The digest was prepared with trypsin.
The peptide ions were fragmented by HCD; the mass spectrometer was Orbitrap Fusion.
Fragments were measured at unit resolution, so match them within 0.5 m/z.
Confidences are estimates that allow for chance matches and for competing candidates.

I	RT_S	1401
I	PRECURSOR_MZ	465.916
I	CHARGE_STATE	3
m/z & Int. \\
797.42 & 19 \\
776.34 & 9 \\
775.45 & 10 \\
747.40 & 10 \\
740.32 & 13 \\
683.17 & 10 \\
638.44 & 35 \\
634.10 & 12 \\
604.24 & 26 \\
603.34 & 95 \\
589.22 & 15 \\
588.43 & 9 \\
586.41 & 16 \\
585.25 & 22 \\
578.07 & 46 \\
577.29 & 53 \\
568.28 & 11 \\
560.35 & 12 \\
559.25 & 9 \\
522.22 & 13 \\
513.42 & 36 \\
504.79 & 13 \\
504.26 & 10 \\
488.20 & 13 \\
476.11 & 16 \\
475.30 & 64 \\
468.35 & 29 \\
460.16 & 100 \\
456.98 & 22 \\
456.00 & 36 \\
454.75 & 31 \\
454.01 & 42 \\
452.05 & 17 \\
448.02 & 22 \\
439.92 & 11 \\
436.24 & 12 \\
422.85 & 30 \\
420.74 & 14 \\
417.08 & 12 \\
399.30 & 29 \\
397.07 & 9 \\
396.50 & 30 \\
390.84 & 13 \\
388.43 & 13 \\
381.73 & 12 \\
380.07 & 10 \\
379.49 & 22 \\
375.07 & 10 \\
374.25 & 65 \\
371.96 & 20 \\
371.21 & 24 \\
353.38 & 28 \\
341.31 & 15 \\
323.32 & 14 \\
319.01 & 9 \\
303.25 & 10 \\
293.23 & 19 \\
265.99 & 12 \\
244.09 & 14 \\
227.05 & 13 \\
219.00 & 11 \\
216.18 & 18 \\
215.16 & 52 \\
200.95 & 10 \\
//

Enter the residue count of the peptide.
Number of residues: 12.

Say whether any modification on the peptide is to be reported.
None to report.

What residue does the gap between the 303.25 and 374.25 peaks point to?
The interval measures 71.00 and matches alanine (A), residue mass 71.04.

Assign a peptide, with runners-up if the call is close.
#1 ELKDLGHQTAQR - firm, 99%

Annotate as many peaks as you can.
a2 = 215.16, y2 = 303.25, b3 = 371.21, y3 = 374.25, y3 isotope = 375.07, y7^2+ = 399.30, y8^2+ = 456.00, precursor-H2O^3+ = 460.16, y4 = 475.30, y4 isotope = 476.11, y9^2+ = 513.42, y10^2+ = 577.29, y5 = 603.34, y5 isotope = 604.24, y11^2+ = 634.10, y6 = 740.32, b7-H2O = 775.45, y7 = 797.42